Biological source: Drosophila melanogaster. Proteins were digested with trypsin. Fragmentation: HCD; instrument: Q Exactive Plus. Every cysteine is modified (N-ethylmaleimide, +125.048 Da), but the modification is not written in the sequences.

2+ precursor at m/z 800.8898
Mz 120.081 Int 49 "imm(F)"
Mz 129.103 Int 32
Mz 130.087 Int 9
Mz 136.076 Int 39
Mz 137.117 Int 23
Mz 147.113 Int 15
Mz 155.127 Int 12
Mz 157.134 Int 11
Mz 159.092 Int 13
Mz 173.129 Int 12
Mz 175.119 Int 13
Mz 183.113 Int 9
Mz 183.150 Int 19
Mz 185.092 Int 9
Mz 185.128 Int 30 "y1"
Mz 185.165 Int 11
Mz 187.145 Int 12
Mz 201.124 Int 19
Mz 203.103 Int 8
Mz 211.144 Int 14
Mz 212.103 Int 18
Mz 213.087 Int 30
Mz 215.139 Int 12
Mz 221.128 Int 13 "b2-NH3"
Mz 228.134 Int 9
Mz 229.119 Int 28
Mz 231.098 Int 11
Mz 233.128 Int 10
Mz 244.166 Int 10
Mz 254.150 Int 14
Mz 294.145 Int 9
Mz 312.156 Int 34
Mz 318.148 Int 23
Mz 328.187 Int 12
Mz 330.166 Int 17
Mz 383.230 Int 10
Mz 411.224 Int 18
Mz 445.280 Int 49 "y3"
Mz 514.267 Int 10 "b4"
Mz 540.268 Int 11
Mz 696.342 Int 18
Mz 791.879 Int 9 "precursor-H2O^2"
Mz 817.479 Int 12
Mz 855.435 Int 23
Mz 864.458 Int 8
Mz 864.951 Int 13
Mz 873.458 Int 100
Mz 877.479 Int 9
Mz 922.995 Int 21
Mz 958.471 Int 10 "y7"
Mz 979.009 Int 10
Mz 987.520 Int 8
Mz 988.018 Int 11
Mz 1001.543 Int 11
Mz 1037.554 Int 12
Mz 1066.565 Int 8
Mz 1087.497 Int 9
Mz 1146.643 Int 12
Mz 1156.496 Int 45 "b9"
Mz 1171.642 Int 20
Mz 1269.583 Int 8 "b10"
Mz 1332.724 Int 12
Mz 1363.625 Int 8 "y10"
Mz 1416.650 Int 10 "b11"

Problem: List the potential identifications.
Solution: AR[+10.0083]FEELCGDLFR[+10.0083]
How sure: very high
Other candidates: none

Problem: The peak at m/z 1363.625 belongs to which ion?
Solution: The identity of the m/z 1363.625 peak is y10: the last 10 residues (FEELCGDLFR), charge 1+.